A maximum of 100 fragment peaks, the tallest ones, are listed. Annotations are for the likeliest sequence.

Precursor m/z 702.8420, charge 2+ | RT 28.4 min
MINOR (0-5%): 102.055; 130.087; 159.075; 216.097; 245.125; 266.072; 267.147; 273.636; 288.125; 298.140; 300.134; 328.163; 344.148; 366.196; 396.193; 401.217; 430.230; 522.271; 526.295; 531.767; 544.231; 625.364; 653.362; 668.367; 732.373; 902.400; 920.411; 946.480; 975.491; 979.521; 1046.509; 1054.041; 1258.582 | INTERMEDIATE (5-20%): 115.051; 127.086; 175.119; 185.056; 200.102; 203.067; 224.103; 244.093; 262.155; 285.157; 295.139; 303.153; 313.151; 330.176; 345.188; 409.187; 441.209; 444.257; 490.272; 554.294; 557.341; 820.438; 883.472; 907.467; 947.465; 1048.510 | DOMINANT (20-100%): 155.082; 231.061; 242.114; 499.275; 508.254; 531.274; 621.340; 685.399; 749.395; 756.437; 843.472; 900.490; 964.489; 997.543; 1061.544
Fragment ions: 175.119 [y(1)+] | 262.155 [y(2)+] | 409.187 [y(3)+] | 508.254 [y(4)+] | 621.340 [y(5)+] | 749.395 [y(6)+] | 820.438 [y(7)+] | 907.467 [y(8)+] | 964.489 [y(9)+] | 1061.544 [y(10)+] | 531.274 [y(10)++] | 231.061 [b(2)+] | 344.148 [b(3)+] | 245.125 [y(2)-NH3+] | 345.188 [y(3)-CH4SO+] | 444.257 [y(4)-CH4SO+] | 557.341 [y(5)-CH4SO+] | 685.399 [y(6)-CH4SO+] | 732.373 [y(6)-NH3+] | 366.196 [y(6)-H2O++] | 756.437 [y(7)-CH4SO+] | 843.472 [y(8)-CH4SO+] | 900.490 [y(9)-CH4SO+] | 946.480 [y(9)-H2O+] | 947.465 [y(9)-NH3+] | 997.543 [y(10)-CH4SO+] | 499.275 [y(10)-CH4SO++] | 522.271 [y(10)-H2O++] | 203.067 [a(2)+] | 216.097 [int. GSA] | 224.103 [int. PGS-H2O] | 242.114 [int. PGS] | 313.151 [int. PGSA] | 441.209 [int. PGSAQ] | 554.294 [int. PGSAQI]
Rank 1: DDLPGSAQIVM[Oxidation]SR
How sure: very high
Other possibilities: none
Mods: oxidation on M11 | Elemental formula: C57H97N17O22S | Error: -1.4 ppm | Explained intensity: 76% | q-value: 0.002 | Protein: Dihydrofolate reductase HdrA (hdrA, P15093) | Position in protein: 54-66 | Taxon: Haloferax volcanii

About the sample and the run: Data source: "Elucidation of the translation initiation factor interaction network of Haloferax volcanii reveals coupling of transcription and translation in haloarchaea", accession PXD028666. The origin of the sample is Haloferax volcanii. Recorded for this sample: material: cytoplasmic extract, nickel affinity eluate; extract: His6-tag co-affinity isolation, tryptic digest. Digested with trypsin. Spectra were acquired by HCD fragmentation; the instrument was LTQ Orbitrap Velos.